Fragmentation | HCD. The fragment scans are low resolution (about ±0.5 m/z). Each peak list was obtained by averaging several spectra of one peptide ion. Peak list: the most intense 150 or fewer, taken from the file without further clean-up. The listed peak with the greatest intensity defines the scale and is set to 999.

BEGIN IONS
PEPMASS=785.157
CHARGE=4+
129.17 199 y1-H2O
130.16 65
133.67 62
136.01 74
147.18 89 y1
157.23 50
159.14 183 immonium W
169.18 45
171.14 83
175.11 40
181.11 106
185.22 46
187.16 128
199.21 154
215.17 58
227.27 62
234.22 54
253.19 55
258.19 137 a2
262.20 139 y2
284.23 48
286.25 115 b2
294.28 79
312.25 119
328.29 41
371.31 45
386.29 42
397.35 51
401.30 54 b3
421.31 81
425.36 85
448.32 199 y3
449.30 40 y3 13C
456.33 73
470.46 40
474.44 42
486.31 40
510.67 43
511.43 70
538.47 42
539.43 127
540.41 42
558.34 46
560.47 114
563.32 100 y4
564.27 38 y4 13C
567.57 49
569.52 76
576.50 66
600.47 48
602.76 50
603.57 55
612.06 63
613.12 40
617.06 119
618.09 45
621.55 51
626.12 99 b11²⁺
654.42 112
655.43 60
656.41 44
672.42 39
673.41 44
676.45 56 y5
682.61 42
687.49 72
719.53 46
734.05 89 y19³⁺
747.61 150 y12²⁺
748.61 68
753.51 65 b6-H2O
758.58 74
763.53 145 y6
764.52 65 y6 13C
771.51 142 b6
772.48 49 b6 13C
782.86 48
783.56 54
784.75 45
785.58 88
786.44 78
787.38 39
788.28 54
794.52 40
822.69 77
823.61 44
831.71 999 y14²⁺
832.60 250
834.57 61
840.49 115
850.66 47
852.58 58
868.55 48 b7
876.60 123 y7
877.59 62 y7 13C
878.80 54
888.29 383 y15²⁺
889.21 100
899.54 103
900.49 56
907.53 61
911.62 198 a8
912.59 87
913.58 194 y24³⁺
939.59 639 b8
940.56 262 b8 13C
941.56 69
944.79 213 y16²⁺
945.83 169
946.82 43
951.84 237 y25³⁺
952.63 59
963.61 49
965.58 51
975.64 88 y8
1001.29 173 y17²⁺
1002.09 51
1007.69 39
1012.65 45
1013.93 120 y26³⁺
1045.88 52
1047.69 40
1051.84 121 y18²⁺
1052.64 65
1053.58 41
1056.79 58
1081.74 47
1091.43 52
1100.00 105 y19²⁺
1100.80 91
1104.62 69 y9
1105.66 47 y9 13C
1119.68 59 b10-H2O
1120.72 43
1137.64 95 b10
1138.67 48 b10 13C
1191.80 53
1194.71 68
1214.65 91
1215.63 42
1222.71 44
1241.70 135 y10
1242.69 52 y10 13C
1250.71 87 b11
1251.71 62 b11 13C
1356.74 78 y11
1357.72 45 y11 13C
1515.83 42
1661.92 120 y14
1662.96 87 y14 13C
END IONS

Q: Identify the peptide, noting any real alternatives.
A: VWDVRDPAPTLILPAHDHEVLSLDWDK - 99%

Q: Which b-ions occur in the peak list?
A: b2, b3, b6, b7, b8, b10 and b11.

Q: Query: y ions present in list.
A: y1, y2, y3, y4, y5, y6, y7, y8, y9, y10, y11, y12, y14, y15, y16, y17, y18, y19, y24, y25 and y26.

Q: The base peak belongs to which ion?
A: That's y14²⁺ at m/z 831.71, in other words the last 14 residues (PAHDHEVLSLDWDK), charge 2+.